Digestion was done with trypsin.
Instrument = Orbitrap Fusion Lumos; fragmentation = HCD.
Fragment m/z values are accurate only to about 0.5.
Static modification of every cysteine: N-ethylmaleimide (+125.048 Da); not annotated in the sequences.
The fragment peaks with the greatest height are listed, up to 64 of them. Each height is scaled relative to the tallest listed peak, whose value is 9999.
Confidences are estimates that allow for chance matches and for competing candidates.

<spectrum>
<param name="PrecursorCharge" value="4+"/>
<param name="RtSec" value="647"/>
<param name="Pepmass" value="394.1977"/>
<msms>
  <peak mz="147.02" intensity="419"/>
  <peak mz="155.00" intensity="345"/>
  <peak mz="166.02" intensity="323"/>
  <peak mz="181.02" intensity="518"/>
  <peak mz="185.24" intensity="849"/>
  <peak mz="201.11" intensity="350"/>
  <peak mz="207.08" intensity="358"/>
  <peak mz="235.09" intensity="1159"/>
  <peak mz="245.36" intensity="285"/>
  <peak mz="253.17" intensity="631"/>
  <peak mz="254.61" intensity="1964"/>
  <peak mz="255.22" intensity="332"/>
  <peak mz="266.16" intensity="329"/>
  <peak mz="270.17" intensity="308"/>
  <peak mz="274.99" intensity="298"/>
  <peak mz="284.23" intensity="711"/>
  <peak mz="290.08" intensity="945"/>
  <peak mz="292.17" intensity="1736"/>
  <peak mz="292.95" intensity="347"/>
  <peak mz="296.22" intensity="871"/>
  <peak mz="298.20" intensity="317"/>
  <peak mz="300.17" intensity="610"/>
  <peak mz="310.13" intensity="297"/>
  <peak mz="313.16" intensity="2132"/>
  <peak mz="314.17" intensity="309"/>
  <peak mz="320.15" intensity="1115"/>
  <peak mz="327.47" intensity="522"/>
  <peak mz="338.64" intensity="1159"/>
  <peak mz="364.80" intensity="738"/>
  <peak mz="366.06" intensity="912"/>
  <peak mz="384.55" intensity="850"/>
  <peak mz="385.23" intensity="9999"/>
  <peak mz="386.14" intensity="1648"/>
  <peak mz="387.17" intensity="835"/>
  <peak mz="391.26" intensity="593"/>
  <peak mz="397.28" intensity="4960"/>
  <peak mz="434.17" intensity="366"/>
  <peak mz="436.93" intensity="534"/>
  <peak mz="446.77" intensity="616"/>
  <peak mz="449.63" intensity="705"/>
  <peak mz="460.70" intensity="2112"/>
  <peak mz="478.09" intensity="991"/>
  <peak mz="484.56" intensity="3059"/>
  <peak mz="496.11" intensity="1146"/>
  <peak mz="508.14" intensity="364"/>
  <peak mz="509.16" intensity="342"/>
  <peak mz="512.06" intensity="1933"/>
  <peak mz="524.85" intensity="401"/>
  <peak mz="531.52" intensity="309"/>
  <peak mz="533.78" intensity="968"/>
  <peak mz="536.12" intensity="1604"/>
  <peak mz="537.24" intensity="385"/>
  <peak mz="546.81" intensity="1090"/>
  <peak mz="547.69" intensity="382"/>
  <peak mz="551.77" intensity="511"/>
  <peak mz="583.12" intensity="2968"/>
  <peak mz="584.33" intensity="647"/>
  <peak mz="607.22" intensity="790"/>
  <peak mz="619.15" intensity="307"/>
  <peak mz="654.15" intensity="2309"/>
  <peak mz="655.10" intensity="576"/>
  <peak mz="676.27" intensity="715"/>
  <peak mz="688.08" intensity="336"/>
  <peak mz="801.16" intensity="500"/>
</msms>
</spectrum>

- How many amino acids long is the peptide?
  A total of 13 residues.

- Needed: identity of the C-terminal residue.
  The residue is lysine (K).

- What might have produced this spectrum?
  IRDPHGPFAACHK
Probability: 99%

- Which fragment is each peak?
  147.02 is y1+, 512.06 is y3+, 583.12 is y4+, 292.17 is y4++, 654.15 is y5+, 801.16 is y6+, 449.63 is y7++, 478.09 is y8++, 546.81 is y9++, 397.28 is y10+++, 270.17 is b2+, 385.23 is b3+, 619.15 is b5+, 676.27 is b6+, 338.64 is b6++, 460.70 is b8++, 496.11 is b9++, 386.14 is b3+ iso1, 655.10 is y5+ iso1

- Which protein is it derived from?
  Mucin-2 (Fcgbp, E9Q9C6), residues 2231 to 2243.